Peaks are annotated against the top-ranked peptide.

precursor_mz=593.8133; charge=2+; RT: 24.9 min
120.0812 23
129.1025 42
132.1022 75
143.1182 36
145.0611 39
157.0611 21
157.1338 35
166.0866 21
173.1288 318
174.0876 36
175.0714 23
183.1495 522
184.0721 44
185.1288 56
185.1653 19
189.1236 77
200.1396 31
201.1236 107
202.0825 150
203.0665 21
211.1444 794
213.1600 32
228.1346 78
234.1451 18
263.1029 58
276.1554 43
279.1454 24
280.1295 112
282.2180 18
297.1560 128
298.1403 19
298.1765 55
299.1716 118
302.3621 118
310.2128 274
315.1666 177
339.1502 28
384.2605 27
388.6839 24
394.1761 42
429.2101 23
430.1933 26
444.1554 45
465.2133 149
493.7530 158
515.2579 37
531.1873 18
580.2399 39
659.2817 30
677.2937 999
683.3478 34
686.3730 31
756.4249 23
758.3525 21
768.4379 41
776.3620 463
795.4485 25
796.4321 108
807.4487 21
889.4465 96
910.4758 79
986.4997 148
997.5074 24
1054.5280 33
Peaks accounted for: 234.1451 is y2, 394.1761 is y3, 465.2133 is y4, 580.2399 is y5, 677.2937 is y6, 339.1502 is y6++, 776.3620 is y7, 388.6839 is y7++, 889.4465 is y8, 986.4997 is y9, 493.7530 is y9++, 201.1236 is b2, 298.1765 is b3, 129.1025 is y1-H2O, 659.2817 is y6-H2O, 758.3525 is y7-H2O, 173.1288 is a2, 183.1495 is int LP-CO, 185.1653 is int IV-CO, 211.1444 is int LP, 213.1600 is int IV, 310.2128 is int PIV, 444.1554 is int PDAC[+57.0215], 531.1873 is int PDAC[+57.0215]S
Proposed peptide: SLPIVPDAC[+57.0215]SK - almost certain, 99%
Modifications: carbamidomethylation on C9 | Theoretical neutral mass: 1185.6064 Da | Precursor mass error: +4.8 ppm | Intensity explained: 68% | Order taken from the database: S1-L2, S10-K11

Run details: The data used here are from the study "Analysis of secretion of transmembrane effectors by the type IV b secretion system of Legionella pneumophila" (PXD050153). Species of origin: Legionella pneumophila. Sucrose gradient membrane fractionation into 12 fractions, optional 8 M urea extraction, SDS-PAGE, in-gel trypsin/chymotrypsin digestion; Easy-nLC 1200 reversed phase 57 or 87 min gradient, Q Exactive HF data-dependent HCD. Enzymatic digestion was performed using trypsin. The fragments were produced by HCD.